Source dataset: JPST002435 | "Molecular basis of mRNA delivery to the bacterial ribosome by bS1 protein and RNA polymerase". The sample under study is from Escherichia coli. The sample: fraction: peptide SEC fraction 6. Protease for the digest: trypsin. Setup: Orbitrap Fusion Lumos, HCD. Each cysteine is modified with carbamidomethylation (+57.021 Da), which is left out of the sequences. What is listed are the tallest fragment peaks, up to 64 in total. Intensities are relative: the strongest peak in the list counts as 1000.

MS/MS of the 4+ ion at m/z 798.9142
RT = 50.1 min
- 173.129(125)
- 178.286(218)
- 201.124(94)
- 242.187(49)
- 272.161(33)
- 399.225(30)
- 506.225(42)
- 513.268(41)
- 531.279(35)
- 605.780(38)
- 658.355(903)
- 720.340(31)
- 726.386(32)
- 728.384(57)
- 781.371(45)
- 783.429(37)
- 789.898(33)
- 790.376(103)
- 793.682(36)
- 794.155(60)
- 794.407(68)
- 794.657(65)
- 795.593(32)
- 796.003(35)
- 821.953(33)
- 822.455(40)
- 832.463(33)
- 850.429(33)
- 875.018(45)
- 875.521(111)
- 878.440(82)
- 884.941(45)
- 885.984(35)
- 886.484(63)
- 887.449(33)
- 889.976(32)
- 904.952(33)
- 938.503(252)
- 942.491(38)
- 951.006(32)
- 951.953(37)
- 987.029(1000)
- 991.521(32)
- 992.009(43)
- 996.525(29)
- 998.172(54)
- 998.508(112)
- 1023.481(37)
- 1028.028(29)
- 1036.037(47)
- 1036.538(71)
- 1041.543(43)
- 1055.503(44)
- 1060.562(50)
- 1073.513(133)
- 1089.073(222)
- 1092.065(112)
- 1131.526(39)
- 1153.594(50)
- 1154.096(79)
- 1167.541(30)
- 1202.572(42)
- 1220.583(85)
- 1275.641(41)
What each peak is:
173.129 → a2
201.124 → b2
272.161 → b3
513.268 → b6-H2O
531.279 → b6
658.355 → y18^3
726.386 → y13^2
794.407 → precursor-H2O^4
794.657 → precursor-NH3^4
832.463 → y15^2
850.429 → y23^3
887.449 → b9
889.976 → y16^2
938.503 → y17^2
987.029 → y18^2
996.525 → y8
998.172 → y28^3
998.508 → y28^3+i
1055.503 → b11-H2O
1060.562 → y19^2
1073.513 → b11
1089.073 → y20^2
1153.594 → y21^2
1154.096 → y21^2+i
1202.572 → b12-H2O
1220.583 → b12
Leading candidate: SIASTALNEEGFPPDVIEAALAHVDKNEVR
Reliability: 90%
Theoretical neutral mass: 3191.6099 Da; Intensity explained: 65%; Backbone bonds with an ion: 13 of 29; Source protein: Prophage integrase IntA (intA, P32053); Species: Escherichia coli